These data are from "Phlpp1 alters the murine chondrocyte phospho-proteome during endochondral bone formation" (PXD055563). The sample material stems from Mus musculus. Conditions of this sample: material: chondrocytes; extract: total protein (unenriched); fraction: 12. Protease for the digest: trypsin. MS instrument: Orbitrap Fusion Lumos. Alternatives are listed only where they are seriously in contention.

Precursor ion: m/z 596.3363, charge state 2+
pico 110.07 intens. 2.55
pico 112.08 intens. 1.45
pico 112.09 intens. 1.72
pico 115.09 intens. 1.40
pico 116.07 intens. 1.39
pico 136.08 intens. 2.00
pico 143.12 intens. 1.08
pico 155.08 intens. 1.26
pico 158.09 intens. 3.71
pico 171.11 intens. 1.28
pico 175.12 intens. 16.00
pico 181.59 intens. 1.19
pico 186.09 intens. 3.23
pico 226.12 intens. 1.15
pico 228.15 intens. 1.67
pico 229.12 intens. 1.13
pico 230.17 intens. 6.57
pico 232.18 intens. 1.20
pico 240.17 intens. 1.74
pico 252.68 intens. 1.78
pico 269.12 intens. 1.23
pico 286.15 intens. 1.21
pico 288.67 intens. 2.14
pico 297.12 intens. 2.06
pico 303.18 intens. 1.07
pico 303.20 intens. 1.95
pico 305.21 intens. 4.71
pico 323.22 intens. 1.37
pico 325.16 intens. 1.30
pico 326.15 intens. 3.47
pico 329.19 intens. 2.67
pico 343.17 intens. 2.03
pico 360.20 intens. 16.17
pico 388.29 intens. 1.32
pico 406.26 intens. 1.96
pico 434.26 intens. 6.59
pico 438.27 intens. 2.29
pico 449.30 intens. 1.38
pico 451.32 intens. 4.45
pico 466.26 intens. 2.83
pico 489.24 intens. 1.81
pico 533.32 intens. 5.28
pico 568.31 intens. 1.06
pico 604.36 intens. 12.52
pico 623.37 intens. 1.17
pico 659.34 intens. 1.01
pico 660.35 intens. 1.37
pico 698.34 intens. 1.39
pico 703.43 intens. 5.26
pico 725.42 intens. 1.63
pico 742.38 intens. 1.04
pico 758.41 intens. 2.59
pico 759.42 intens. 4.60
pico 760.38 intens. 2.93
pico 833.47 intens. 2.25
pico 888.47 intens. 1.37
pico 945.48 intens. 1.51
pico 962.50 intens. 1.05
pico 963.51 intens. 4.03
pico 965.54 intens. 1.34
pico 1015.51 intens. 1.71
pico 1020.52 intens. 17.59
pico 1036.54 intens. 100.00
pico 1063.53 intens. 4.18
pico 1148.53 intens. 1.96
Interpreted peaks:
175.12 y1
303.18 y2
360.20 y3
489.24 y4
659.34 y6
758.41 y7
434.26 b1
533.32 b2
604.36 b3
703.43 b4
158.09 y1-NH3
286.15 y2-NH3
343.17 y3-NH3
406.26 a1
112.09 immonium R-NH3
305.21 whole tag
Match: [TMTpro]-EVAVEGQR
Confidence: firm
Elemental formula: C44[13C]7H87N13[15N]2O17
Precursor error: +0.0 ppm
Cleavages seen: 7 of 7
Protein: AHNAK nucleoprotein 2 (Ahnak2, A0A7N9VR94)
Precursor neutral mass: 1190.658 Da
Stretches of unproven order: none